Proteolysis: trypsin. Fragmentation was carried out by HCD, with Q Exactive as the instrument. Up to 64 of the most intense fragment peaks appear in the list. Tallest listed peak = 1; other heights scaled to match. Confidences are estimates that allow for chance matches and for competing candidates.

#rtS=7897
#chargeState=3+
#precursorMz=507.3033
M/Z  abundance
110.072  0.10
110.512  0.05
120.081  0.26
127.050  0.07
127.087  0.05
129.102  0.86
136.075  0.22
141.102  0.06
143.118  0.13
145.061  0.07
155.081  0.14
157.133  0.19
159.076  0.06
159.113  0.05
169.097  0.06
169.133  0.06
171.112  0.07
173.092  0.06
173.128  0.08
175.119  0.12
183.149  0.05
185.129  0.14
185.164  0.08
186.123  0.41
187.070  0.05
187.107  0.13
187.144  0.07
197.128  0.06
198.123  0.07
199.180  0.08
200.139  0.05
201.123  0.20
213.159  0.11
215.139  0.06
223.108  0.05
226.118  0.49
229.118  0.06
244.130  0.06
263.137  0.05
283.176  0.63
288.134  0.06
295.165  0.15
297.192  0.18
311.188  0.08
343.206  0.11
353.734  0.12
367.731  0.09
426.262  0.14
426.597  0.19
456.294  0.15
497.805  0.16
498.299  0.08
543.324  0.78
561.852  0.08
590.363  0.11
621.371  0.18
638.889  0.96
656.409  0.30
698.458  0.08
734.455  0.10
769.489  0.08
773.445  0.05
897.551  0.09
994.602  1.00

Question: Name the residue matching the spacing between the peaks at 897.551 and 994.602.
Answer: Between the peaks lies a gap of 97.051, matching proline (P), for which the residue mass is 97.053.

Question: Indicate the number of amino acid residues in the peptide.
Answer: 16 residues.

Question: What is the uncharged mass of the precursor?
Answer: M = (m/z − 1.00728) × 3 = 1518.888 Da.

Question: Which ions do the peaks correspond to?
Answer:
m/z 994.602: y10
m/z 638.889: y13 2+
m/z 543.324: y5
m/z 283.176: internal PGK
m/z 226.118: b3-H2O
m/z 186.123: internal GK
m/z 656.409: y6
m/z 201.123: internal LS
m/z 426.597: y13 3+ M+1
m/z 157.133: internal AL-CO
m/z 497.805: y10 2+
m/z 456.294: y4
m/z 155.081: internal PG
m/z 185.129: internal AL
m/z 426.262: y13 3+
m/z 187.107: y2
m/z 590.363: y12 2+
m/z 343.206: y3
m/z 897.551: y9
m/z 561.852: y11 2+
m/z 769.489: y7
m/z 173.128: internal LS-CO
m/z 127.050: b2-H2O
m/z 145.061: b2
m/z 169.133: internal VP-CO
m/z 169.097: y2-H2O
m/z 197.128: internal VP
m/z 244.130: b3
m/z 127.087: internal PG-CO

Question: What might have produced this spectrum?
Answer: GSVPGKPGALLSIRPA, probability 0.99